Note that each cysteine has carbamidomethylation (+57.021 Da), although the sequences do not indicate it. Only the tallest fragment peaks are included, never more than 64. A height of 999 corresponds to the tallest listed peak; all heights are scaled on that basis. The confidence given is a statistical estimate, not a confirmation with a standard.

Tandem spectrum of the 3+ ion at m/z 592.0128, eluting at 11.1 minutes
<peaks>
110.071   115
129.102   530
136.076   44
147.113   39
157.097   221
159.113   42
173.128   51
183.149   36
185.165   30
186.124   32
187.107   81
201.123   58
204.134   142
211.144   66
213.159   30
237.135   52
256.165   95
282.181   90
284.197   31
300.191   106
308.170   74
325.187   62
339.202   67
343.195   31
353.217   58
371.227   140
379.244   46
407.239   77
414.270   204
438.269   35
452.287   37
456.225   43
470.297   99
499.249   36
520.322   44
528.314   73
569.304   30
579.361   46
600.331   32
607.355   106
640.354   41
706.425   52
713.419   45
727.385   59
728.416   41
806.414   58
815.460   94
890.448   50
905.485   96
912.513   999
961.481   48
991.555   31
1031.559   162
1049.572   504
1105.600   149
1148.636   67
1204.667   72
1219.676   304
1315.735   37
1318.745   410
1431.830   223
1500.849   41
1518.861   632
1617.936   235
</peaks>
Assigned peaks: 110.071 [immonium H], 129.102 [a2], 147.113 [y1], 157.097 [b2], 159.113 [y3^2], 173.128 [int SL-CO], 183.149 [int PL-CO], 185.165 [int LV-CO], 186.124 [y2-H2O], 187.107 [y2-NH3], 201.123 [int SL], 204.134 [y2], 211.144 [int PL], 213.159 [int LV], 237.135 [int VH], 256.165 [b3], 284.197 [int LVA], 300.191 [y3-NH3], 308.170 [int AVH], 325.187 [b4-H2O], 343.195 [b4], 371.227 [int SLVA], 407.239 [int VAVH], 414.270 [y4], 438.269 [b5-H2O], 499.249 [int PSTVN], 528.314 [y5], 815.460 [y8], 912.513 [y9], 1031.559 [y10-H2O], 1049.572 [y10], 1148.636 [y11], 1219.676 [y12], 1318.745 [y13], 1431.830 [y14], 1500.849 [y15-H2O], 1518.861 [y15], 1617.936 [y16]
Sequence: GVVSLVAVHPSTVNPLGK
Match probability: 99%
Theoretical neutral mass: 1773.0149 Da
Precursor mass error: +1.0 ppm
Cleavages seen: 14 of 17
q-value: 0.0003
Precursor neutral mass: 1773.017 Da

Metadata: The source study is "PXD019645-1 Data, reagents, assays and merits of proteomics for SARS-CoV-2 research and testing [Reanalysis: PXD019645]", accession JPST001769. Digest: trypsin. Instrument: Orbitrap Fusion Lumos.